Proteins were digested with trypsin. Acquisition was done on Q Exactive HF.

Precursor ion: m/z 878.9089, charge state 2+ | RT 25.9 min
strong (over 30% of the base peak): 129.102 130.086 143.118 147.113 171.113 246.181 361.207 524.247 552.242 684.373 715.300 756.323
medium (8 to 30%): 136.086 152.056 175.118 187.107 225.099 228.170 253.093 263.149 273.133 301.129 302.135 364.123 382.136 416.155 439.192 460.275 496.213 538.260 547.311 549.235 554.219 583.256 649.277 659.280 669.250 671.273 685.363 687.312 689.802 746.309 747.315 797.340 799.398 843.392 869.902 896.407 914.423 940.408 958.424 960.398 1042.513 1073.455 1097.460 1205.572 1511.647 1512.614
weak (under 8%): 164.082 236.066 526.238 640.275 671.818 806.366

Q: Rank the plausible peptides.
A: AVEDHYKDDHSVDVK
Conf.: 0.99

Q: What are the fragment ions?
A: 246.181 (y_2) | 143.118 (a_2) | 129.102 (y_1-H2O) | 147.113 (y_1) | 552.242 (b_5) | 361.207 (y_3) | 524.247 (a_5) | 684.373 (y_6) | 171.113 (b_2) | 756.323 (b_13++) | 715.300 (b_6) | 130.086 (y_1-NH3) | 253.093 (internal DH) | 547.311 (y_5) | 797.340 (b_14-NH3++) | 1042.513 (y_9) | 687.312 (a_6) | 1073.455 (b_9) | 225.099 (internal HS) | 460.275 (y_4) | 382.136 (internal EDH) | 747.315 (b_13-H2O++) | 914.423 (y_8) | 302.135 (internal SVD) | 1205.572 (y_10) | 799.398 (y_7) | 187.107 (internal SV) | 301.129 (internal HY) | 439.192 (internal DHSV) | 896.407 (y_8-H2O) | 958.424 (b_8) | 228.170 (y_2-H2O) | 649.277 (b_11++) | 273.133 (internal HY-CO) | 416.155 (internal DHY) | 843.392 (b_7) | 1511.647 (b_13) | 689.802 (b_12-H2O++) | 496.213 (internal KDDH) | 869.902 (prec-H2O++) | 940.408 (b_8-H2O) | 364.123 (internal EDH-H2O) | 640.275 (b_11-H2O++) | 671.818 (y_11++)